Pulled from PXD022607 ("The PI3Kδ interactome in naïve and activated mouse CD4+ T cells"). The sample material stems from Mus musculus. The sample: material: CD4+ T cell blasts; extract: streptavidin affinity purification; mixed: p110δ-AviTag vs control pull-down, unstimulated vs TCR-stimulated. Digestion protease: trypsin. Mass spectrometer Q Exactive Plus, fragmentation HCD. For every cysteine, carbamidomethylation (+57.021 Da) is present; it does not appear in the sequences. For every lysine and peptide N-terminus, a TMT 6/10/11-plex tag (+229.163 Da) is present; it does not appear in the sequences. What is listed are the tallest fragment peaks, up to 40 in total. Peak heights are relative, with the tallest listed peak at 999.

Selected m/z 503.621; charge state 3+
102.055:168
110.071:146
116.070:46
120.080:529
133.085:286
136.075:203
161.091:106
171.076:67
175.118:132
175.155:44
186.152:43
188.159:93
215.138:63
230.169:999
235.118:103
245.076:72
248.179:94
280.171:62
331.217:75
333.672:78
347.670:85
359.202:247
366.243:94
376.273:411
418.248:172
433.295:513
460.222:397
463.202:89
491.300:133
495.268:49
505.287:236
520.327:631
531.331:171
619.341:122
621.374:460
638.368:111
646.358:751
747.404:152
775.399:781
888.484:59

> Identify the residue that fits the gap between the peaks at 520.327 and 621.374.
The gap comes to 101.047. The residue that fits is threonine (T), residue mass 101.048.

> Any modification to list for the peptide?
The answer is no.

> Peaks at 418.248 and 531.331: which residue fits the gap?
Difference 113.083, in line with leucine or isoleucine (L/I) (residue mass 113.084).

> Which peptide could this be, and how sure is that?
TSLDEITSGK - 0.99

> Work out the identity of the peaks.
376.273 [y1], 433.295 [y2], 520.327 [y3], 621.374 [y4], 331.217 [b1], 418.248 [b2], 531.331 [b3], 646.358 [b4], 775.399 [b5], 888.484 [b6], 747.404 [a5], 215.138 [int(IT)], 245.076 [int(DE)], 102.055 [immonium E], 230.169 [whole tag]

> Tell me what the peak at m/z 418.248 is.
Peak m/z 418.248 -> b2: the first 2 residues (TS), charge 1+.

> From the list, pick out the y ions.
y1, y2, y3 and y4.

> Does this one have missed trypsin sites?
None were missed.

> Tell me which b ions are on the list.
b1, b2, b3, b4, b5 and b6.